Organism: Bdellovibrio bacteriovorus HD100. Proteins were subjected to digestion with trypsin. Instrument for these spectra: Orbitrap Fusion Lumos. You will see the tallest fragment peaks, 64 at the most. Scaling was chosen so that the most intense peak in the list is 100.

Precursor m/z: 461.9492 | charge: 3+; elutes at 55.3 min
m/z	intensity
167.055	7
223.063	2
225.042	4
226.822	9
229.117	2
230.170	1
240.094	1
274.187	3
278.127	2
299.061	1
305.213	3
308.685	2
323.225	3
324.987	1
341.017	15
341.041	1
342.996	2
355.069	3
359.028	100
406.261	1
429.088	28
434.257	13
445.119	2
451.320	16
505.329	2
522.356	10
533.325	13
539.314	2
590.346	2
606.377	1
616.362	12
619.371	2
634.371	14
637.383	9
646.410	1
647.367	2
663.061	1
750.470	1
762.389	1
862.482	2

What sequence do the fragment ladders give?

Given a precursor m/z of 461.9492 and a charge of 3+, the neutral mass equals 1382.826 Da.

Take water plus a proton (19.018) as the start and read the y series from the C-terminus:
y1 451.320: +432.302 = K(+304.21)
y2 522.356: +71.036 = A
y3 637.383: +115.027 = D
y4 750.470: +113.087 = L/I
Whole peptide (MH+) minus the last y ion: 633.36 = a stretch that the mass alone does not identify

Start at 1.007 (a proton) and follow the b series from the N-terminus:
b1 434.257: +433.250 = E with the terminal +304.21
b2 533.325: +99.068 = V
b3 634.371: +101.046 = T
b5 862.482: +228.111 = a mass that would fit D + L/I, or E + V, or M + P
(MH+ - H2O) less the final b ion: 503.34 = a mass that would fit A + K(+304.21)

The matched sequence, (tmtpro)-EVTLDAK(tmtpro), has a theoretical mass of 1382.827 Da. The mass differences alone cannot distinguish L from I.

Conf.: secure, 99%
Interpreted peaks: 305.213 tag ion, 406.261 a1, 434.257 b1, 451.320 y1, 505.329 a2, 522.356 y2, 533.325 b2, 606.377 a3, 616.362 b3-H2O, 619.371 y3-H2O, 634.371 b3, 637.383 y3, 750.470 y4, 862.482 b5